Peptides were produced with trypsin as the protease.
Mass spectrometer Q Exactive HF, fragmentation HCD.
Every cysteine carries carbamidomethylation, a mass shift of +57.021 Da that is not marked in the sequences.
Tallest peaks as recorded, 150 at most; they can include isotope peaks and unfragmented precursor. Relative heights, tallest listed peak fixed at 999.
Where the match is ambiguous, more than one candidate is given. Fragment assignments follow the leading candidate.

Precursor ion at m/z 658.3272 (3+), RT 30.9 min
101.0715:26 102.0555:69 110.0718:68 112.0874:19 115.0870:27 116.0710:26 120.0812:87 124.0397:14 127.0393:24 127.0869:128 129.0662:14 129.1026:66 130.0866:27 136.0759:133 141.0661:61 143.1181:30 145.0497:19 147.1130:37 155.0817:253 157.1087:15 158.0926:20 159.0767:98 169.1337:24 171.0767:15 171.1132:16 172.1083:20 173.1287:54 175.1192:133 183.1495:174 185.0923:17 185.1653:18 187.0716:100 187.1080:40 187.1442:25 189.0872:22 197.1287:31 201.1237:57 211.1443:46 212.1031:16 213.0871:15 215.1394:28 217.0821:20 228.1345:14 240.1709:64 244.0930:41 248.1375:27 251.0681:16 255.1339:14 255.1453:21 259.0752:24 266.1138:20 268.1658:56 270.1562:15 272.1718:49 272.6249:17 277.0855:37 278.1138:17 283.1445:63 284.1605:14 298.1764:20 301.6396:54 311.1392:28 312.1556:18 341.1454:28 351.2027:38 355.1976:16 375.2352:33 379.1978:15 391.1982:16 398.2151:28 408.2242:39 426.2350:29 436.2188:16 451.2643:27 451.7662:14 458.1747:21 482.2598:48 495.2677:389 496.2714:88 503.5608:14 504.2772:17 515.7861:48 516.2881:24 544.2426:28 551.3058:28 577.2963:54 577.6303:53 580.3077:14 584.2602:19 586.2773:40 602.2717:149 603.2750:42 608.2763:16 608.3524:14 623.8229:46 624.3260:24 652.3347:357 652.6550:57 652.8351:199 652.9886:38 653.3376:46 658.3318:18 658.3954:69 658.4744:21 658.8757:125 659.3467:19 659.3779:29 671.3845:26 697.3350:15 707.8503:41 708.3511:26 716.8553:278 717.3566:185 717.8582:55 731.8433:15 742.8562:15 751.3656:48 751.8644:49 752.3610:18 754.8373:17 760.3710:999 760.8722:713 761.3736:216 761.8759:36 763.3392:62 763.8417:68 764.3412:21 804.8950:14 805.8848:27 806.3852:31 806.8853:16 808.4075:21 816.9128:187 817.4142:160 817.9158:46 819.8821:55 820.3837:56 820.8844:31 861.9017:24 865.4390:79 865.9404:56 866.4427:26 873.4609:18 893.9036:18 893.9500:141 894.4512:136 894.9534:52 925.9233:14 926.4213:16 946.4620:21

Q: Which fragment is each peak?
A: 175.1192 is y1 +R; 375.2352 is y3 +LS; 504.2772 is y4 +E; 451.2643 is y7(2+) +QIR; 515.7861 is y8(2+) +E; 580.3077 is y9(2+) +E; 623.8229 is y10(2+) +S; 652.3347 is y11(2+) +G; 716.8553 is y12(2+) +E; 760.3710 is y13(2+) +S; 816.9128 is y14(2+) +I; 865.4390 is y15(2+) +P; 577.2963 is y15(3+); 893.9500 is y16(2+) +G; 187.0716 is b2 +GE; 244.0930 is b3 +G; 341.1454 is b4 +P; 157.1087 is y1-H2O; 158.0926 is y1-NH3; 707.8503 is y12-H2O(2+); 751.3656 is y13-H2O(2+); 751.8644 is y13-NH3(2+); 808.4075 is y14-NH3(2+); 436.2188 is b5-H2O; 159.0767 is a2; 652.6550 is parent-NH3(3+); 127.0869 is int(GP-CO); 155.0817 is int(GP); 173.1287 is int(IS-CO); 183.1495 is int(PI-CO); 189.0872 is int(SE-CO); 201.1237 is int(IS); 211.1443 is int(PI); 217.0821 is int(SE); 268.1658 is int(GPI); 298.1764 is int(PIS); 355.1976 is int(GPIS); 101.0715 is Q immonium; 102.0555 is E immonium; 112.0874 is R-NH3 immonium; 451.7662 is y7(2+) 13C; 516.2881 is y8(2+) 13C; 577.6303 is y15(3+) 13C; 624.3260 is y10(2+) 13C; 652.8351 is y11(2+) 13C; 652.9886 is parent-NH3(3+) 13C; 653.3376 is y11(2+) 13C2; 708.3511 is y12-H2O(2+) 13C; 717.3566 is y12(2+) 13C; 717.8582 is y12(2+) 13C2; 752.3610 is y13-NH3(2+) 13C; 760.8722 is y13(2+) 13C; 761.3736 is y13(2+) 13C2; 761.8759 is y13(2+) 13C3; 817.4142 is y14(2+) 13C; 817.9158 is y14(2+) 13C2; 865.9404 is y15(2+) 13C; 866.4427 is y15(2+) 13C2; 894.4512 is y16(2+) 13C; 894.9534 is y16(2+) 13C2

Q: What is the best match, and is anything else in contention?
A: GEGPISEGSEEQIRELSR - confident, 99%